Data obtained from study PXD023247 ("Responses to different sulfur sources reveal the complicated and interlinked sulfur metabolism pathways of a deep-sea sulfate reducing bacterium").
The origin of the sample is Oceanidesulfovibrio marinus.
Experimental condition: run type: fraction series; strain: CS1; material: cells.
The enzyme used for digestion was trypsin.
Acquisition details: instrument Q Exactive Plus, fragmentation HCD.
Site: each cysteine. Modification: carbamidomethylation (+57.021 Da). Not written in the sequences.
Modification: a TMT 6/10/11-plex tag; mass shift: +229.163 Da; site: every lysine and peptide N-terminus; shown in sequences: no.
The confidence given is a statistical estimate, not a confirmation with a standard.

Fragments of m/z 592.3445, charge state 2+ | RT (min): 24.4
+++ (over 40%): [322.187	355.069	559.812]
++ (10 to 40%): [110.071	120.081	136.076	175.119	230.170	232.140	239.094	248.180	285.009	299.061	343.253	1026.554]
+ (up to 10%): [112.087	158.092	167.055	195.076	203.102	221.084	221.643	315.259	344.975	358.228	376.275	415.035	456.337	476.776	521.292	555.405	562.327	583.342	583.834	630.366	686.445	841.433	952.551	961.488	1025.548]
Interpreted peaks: 175.119 y1, 230.170 whole tag, 232.140 y2, 110.071 H immonium, 343.253 b1, 158.092 y1-NH3, 841.433 y7, 555.405 b3, 686.445 b4, 315.259 a1, 583.834 prec-NH3++, 456.337 b2, 476.776 b6++, 583.342 prec-H2O++, 952.551 b6, 112.087 R-NH3 immonium
Best match: IIVMHEGR
How sure: 0.99
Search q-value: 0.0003
Protein: ABC transporter (DQK91_16805, A0A6P1ZCE5)
Location: 202-209